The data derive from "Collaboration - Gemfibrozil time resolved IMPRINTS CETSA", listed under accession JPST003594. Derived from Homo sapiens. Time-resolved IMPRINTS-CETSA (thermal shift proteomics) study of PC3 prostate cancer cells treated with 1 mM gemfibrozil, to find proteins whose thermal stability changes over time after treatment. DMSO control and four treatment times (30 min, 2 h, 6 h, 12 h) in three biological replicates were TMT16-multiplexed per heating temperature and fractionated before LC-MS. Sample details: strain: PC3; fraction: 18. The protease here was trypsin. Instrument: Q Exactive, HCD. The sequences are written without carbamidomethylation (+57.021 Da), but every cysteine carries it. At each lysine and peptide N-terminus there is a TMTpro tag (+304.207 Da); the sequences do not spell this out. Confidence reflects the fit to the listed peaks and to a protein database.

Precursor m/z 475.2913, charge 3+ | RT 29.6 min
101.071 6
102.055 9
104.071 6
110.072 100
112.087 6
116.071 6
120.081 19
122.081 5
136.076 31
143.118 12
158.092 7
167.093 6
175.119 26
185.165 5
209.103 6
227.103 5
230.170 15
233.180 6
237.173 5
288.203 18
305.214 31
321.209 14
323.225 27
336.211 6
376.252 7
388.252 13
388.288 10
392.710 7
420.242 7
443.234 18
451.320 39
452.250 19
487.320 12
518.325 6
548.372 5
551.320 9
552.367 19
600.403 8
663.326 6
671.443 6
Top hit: M[+15.9949]VIAHTK, fairly confident
Mods: oxidation on M1
Chemical formula: C51[13C]14H112N12[15N]4O16S
Explained intensity: 44%
Protein's organism: Homo sapiens
Precursor neutral mass: 1422.852 Da
Stretches of unproven order: I3-H5
Matched peaks: y1 = 451.32 | y2 = 552.37 | b1 = 452.25 | b2 = 551.32 | y3-H2O++ = 336.21 | b2-CH4SO = 487.32 | b3-CH4SO = 600.40 | b4-CH4SO = 671.44 | immonium H = 110.07 | intact tag = 305.21